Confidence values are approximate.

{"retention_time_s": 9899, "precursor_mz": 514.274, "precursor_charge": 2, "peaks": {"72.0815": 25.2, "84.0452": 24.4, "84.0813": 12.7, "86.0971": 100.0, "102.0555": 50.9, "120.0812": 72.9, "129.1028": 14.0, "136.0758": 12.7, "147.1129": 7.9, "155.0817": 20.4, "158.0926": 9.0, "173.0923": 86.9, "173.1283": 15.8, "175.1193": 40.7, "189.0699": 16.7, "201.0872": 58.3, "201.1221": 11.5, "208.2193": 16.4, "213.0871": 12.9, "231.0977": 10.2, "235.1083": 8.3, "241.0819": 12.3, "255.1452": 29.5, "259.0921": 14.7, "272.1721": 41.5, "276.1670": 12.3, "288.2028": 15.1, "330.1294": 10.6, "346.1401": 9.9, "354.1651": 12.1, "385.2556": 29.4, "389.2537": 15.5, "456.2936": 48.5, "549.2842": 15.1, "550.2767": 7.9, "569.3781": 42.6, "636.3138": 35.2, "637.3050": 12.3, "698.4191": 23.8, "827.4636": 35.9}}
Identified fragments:
m/z 84.0452: imm E-H2O
m/z 86.0971: imm L/I
m/z 102.0555: imm E
m/z 158.0926: y1-NH3
m/z 173.0923: a2
m/z 175.1193: y1
m/z 201.0872: b2
m/z 231.0977: int. EE-CO
m/z 241.0819: int. EE-H2O
m/z 255.1452: y2-NH3
m/z 259.0921: int. EE
m/z 272.1721: y2
m/z 330.1294: b3
m/z 385.2556: y3
m/z 456.2936: y4
m/z 569.3781: y5
m/z 698.4191: y6
m/z 827.4636: y7
Interpretation: AEEELALPR, secure, 99%
Chemical formula: C44H74N12O16; Calculated mass: 1026.5346 Da; Cleavages seen: 7 of 8; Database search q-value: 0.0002; From protein: AB hydrolase-1 domain-containing protein (EPHX2, A0ABI7ZL20); Protein's organism: Felis catus; Neutral mass: 1026.533 Da; Stretches of unproven order: A1-E2

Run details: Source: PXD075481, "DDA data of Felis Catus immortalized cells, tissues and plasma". Source species: Felis catus. Sample conditions: material: brain tissue; health: healthy. Proteins were digested with trypsin. Spectra were recorded on Q Exactive HF using HCD fragmentation.